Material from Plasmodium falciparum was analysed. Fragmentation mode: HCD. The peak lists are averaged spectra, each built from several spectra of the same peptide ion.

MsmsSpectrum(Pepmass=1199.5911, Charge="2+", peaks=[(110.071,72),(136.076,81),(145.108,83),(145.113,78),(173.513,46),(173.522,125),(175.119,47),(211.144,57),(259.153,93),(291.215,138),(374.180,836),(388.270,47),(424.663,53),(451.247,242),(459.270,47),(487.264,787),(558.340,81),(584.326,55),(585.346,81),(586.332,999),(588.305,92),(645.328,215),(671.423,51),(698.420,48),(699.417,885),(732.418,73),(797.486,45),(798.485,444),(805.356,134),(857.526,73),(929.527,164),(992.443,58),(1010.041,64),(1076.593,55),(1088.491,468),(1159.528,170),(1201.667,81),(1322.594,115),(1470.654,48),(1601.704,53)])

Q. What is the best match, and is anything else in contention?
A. (itraq4)-NDIVLVMFYAPWC(cam)GHC(cam)K(itraq4) 0.99

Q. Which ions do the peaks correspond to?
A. 586.33 b4 | 699.42 b5 | 374.18 b2 | 487.26 b3 | 1088.49 y7 | 798.49 b6 | 451.25 y2 | 645.33 y4 | 1159.53 y8 | 929.53 b7 | 291.22 y1 | 805.36 y5 | 1322.59 y9 | 259.15 b1 | 588.31 y3 | 145.11 whole tag | 136.08 immonium Y | 558.34 a4 | 110.07 immonium H | 1076.59 b8 | 671.42 a5 | 459.27 a3

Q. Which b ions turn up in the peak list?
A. b1, b2, b3, b4, b5, b6, b7 and b8.

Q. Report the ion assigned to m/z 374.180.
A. The peak at m/z 374.180 comes from b2, that is, the first 2 residues (ND), charge 1+.